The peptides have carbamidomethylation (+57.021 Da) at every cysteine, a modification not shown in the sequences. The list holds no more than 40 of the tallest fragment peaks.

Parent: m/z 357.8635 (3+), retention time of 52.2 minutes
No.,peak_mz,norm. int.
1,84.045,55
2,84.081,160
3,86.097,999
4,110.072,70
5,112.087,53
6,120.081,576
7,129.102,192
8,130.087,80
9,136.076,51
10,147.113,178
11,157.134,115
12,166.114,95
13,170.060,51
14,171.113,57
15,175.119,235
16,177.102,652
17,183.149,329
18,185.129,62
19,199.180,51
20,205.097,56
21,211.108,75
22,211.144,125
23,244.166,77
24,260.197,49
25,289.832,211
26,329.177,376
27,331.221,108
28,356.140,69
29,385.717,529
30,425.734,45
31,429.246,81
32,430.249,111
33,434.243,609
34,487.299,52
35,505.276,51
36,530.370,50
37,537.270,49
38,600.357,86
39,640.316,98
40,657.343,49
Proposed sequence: GFPLGGPDRR
Match probability: 0.99
PTMs: none
Monoisotopic mass: 1070.5621 Da
Error: +6.1 ppm
Backbone bonds with an ion: 5 of 9
Measured neutral mass: 1070.569 Da
Stretches of unproven order: G1-F2, G5-D8
Labelled peaks:
  86.097 imm(L/I)
  177.102 a2+
  434.243 y8++
  120.081 imm(F)
  385.717 y7++
  329.177 y6++
  183.149 internal-PL-CO
  175.119 y1+
  289.832 y8+++
  211.144 internal-PL
  331.221 y2+
  640.316 y6-NH3+
  166.114 y2++
  171.113 internal-LG
  205.097 b2+
  112.087 imm(R-NH3)
  537.270 internal-PLGGPD
  657.343 y6+
  425.734 y8-NH3++

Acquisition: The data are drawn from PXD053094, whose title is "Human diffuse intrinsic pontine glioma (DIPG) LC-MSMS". Sample origin: Homo sapiens. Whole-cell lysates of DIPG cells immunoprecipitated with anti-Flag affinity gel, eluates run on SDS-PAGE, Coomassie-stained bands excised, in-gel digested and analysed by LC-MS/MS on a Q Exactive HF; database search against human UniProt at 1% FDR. Conditions of this sample: material: anti-Flag immunoprecipitate from whole-cell lysate; extract: Flag affinity pull-down, SDS-PAGE gel bands. Protease: trypsin. Acquisition details: instrument Q Exactive HF, fragmentation HCD.